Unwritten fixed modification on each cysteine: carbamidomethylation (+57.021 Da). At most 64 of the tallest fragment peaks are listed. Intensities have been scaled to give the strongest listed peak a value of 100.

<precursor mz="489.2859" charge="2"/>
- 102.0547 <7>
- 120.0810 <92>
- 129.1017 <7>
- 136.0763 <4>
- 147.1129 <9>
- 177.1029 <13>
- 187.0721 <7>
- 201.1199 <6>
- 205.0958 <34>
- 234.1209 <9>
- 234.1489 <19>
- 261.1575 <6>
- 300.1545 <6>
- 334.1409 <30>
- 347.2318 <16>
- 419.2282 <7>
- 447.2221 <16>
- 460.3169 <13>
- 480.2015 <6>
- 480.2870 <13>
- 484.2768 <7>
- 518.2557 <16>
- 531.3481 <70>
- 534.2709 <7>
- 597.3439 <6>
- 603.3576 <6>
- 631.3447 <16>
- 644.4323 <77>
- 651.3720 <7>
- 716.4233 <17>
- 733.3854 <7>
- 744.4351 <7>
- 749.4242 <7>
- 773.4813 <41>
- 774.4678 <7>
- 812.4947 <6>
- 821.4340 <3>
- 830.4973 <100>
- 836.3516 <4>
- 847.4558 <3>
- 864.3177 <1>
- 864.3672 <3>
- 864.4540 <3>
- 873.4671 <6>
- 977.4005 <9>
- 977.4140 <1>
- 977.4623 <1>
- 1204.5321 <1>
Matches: {"FGELAIISK": "confident"}
Mods: none
Elemental formula: C46H76N10O13
Precursor mass error: -2.1 ppm
Intensity explained: 82%
Bond coverage: 8 of 8
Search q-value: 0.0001
Neutral mass: 976.557 Da
Order not shown by the fragments: none
Ions assigned:
* 147.1129 = y1
* 234.1489 = y2
* 347.2318 = y3
* 460.3169 = y4
* 531.3481 = y5
* 644.4323 = y6
* 773.4813 = y7
* 830.4973 = y8
* 205.0958 = b2
* 334.1409 = b3
* 447.2221 = b4
* 518.2557 = b5
* 631.3447 = b6
* 744.4351 = b7
* 129.1017 = y1-H2O
* 812.4947 = y8-H2O
* 177.1029 = a2
* 419.2282 = a4
* 480.2870 = p-H2O^2
* 187.0721 = internal GE
* 300.1545 = internal GEL
* 102.0547 = immonium E
* 120.0810 = immonium F

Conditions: The material is from Actinidia chinensis. Extracellular vesicles (pollensomes) were isolated from the medium of kiwi pollen germinated in vitro and profiled by proteomics. The aim was to characterise the vesicle proteome and its markers such as ALIX homolog. Protein cleavage by trypsin. MS used: TripleTOF 6600.